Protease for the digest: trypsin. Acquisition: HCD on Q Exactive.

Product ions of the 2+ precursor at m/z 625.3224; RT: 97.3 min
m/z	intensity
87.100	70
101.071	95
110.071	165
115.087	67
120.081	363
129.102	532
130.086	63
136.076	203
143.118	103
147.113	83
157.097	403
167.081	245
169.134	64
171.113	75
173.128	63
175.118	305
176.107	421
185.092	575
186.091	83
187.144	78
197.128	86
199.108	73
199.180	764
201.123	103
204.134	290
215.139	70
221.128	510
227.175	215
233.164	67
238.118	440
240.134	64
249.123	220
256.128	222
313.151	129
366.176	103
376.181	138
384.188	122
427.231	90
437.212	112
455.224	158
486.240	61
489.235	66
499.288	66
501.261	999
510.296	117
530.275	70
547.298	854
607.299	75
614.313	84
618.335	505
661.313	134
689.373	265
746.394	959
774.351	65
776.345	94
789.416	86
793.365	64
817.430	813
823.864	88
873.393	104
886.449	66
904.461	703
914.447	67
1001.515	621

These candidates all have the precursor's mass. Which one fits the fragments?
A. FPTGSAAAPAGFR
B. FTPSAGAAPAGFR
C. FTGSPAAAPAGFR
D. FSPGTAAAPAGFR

Candidate B, FTPSAGAAPAGFR.

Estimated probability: 0.99
Annotation: 175.118 is y1+, 547.298 is y5+, 618.335 is y6+, 689.373 is y7+, 746.394 is y8+, 817.430 is y9+, 904.461 is y10+, 1001.515 is y11+, 501.261 is y11++, 249.123 is b2+, 530.275 is y5-NH3+, 886.449 is y10-H2O+, 221.128 is a2+, 157.097 is int PS-CO, 167.081 is int PS-H2O, 171.113 is int TP-CO, 185.092 is int PS, 199.108 is int TP, 238.118 is int PSA-H2O, 240.134 is int AAP, 256.128 is int PSA, 313.151 is int PSAG, 384.188 is int PSAGA, 455.224 is int PSAGAA, 120.081 is immonium F